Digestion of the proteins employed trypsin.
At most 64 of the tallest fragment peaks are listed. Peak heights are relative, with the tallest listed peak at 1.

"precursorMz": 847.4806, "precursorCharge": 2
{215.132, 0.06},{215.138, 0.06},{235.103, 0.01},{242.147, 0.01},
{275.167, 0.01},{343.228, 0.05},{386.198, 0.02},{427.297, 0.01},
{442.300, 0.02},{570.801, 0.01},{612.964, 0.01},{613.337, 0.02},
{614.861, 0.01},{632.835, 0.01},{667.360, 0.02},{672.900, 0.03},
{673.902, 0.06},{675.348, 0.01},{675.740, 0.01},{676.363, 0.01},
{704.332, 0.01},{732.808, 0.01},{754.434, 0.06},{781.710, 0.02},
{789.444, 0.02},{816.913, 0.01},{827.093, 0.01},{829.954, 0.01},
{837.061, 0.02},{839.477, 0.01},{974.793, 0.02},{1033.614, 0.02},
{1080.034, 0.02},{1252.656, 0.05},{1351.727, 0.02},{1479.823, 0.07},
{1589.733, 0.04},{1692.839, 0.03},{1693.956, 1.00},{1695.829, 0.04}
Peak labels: 215.138 is y2, 343.228 is y3, 442.300 is y4, 672.900 is y12 2+, 754.434 is y13 2+, 1252.656 is b11, 1351.727 is b12, 676.363 is b12 2+, 1479.823 is b13, 789.444 is y14-NH3 2+, 667.360 is b12-H2O 2+, 1693.956 is p
Candidate sequences:
- VSYPINHITNIVKPV - 85%
Modified residues: none
Calculated mass: 1692.9563 Da
Peptide ends: one end was not made by the enzyme
Order taken from the database: V1-S2, P4-I11, P14-V15